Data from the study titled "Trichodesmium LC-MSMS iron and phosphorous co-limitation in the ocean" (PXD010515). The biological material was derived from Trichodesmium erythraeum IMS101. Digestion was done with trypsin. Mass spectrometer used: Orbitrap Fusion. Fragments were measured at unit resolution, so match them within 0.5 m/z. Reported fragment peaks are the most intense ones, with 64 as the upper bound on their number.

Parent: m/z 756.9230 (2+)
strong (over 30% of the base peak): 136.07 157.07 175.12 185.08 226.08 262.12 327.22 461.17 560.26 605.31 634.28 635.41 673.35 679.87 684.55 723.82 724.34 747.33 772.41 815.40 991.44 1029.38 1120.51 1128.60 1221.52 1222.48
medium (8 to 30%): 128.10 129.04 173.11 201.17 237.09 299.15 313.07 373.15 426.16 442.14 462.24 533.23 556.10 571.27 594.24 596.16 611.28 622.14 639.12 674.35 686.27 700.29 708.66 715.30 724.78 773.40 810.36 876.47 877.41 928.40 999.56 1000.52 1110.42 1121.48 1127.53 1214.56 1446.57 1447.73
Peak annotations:
262.12 → y2+
461.17 → y4+
560.26 → y5+
673.35 → y6+
772.41 → y7+
999.56 → y9+
1127.53 → y11+
1214.56 → y12+
700.29 → y14++
185.08 → b2+
299.15 → b3+
373.15 → y3-NH3+
426.16 → b5-NH3+
611.28 → b7-NH3+
724.34 → b8-NH3+
157.07 → a2+
462.24 → y4+ iso1
674.35 → y6+ iso1
773.40 → y7+ iso1
Match: LANSGANLVLVAQDK, confident, 99%
Modified residues: none
Formula: C65H113N19O22
Error: +0.5 ppm
Share of listed intensity explained: 35%
Cleavages seen: 10 of 14
From protein: Short-chain dehydrogenase/reductase SDR (Tery_3927, Q10XR6)
Protein positions: 23-37
Species: Trichodesmium erythraeum
Order taken from the database: G5-A6, N7-L8, A12-Q13, D14-K15